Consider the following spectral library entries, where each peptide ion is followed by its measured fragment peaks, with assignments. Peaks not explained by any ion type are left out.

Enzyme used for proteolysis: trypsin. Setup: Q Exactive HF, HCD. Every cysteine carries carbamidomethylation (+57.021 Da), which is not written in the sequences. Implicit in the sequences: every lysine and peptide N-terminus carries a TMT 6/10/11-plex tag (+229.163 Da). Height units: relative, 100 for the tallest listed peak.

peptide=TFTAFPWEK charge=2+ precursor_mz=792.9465
m/z: 102.06; Int: 3 = imm(E) | m/z: 120.08; Int: 18 = imm(F) | m/z: 159.09; Int: 10 = imm(W) | m/z: 230.17; Int: 100 = whole tag | m/z: 303.22; Int: 11 = a1 | m/z: 331.22; Int: 21 = b1 | m/z: 376.28; Int: 38 = y1 | m/z: 450.29; Int: 5 = a2 | m/z: 478.29; Int: 11 = b2 | m/z: 505.32; Int: 9 = y2 |
m/z: 551.34; Int: 4 = a3 | m/z: 561.32; Int: 5 = b3-18 | m/z: 579.33; Int: 17 = b3 | m/z: 622.38; Int: 4 = a4 | m/z: 632.36; Int: 4 = b4-18 | m/z: 650.37; Int: 16 = b4 | m/z: 691.40; Int: 4 = y3 | m/z: 769.45; Int: 4 = a5 | m/z: 788.45; Int: 17 = y4 | m/z: 797.44; Int: 6 = b5 |
m/z: 935.52; Int: 3 = y5
Reliability: 99%